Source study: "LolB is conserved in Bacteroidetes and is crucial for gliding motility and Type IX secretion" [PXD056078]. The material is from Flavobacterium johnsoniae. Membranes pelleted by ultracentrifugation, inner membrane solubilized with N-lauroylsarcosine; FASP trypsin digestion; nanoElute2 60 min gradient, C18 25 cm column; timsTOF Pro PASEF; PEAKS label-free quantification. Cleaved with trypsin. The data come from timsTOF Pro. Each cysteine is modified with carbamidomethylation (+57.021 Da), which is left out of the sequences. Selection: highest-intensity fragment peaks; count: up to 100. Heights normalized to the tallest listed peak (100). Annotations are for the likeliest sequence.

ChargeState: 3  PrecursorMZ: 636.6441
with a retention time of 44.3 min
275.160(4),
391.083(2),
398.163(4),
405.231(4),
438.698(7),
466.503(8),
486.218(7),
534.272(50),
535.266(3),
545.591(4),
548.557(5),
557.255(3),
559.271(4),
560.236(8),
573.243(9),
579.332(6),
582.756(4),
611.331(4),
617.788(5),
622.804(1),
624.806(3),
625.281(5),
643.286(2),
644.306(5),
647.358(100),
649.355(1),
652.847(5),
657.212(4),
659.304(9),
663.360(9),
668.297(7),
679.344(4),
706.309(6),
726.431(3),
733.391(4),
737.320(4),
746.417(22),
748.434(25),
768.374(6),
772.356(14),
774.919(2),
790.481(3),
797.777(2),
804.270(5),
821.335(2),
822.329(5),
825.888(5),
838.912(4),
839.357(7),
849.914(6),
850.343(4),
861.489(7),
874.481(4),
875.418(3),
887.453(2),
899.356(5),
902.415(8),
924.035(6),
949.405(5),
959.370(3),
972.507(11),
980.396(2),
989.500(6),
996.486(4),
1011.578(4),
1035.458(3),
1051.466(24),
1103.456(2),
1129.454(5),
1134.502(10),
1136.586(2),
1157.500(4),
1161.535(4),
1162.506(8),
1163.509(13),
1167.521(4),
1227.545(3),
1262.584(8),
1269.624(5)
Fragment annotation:
y3	405.231
y4	534.272
y5	647.358
y6	746.417
y7	874.481
y8	989.500
y9	1136.586
b7	772.356
b10	1162.506
y10-NH3++	624.806
y14-H2O++	838.912
b10-NH3++	573.243
Peptide call: NVKDGEEFDQVLEMVR - strong, 90%
PTMs: none
Taxon: Flavobacterium johnsoniae
Residues the ladder does not order: N1-E7, M14-R16